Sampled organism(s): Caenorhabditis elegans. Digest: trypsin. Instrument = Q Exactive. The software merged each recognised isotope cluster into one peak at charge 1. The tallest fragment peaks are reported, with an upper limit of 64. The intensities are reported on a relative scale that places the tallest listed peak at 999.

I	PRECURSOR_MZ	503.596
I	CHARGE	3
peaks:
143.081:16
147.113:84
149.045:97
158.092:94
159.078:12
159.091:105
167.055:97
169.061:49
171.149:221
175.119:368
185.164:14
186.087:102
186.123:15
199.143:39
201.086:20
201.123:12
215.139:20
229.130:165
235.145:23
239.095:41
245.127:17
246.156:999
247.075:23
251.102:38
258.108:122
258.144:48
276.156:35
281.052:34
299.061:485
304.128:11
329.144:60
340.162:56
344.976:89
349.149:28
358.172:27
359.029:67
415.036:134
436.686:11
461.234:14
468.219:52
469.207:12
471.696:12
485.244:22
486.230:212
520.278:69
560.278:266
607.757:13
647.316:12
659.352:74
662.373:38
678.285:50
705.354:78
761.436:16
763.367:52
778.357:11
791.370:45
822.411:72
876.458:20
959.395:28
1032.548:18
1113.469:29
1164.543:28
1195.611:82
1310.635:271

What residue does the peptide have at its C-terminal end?
Residue: lysine (K).

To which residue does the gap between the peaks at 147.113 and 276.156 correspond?
The residue matching the gap of 129.043 is glutamate (E), residue mass 129.043.

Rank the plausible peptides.
VVDYNERIPFEK - near certain, 99%

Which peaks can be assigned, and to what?
y1 +K (147.113) | y2 +E (276.156) | y4 +PF (520.278) | y8 (1032.548) | y9 +Y (1195.611) | y10 +D (1310.635) | y11²⁺ +V (705.354) | b2 +VV (199.143) | y2-H2O (258.144) | y10-NH3²⁺ (647.316) | a2 (171.149)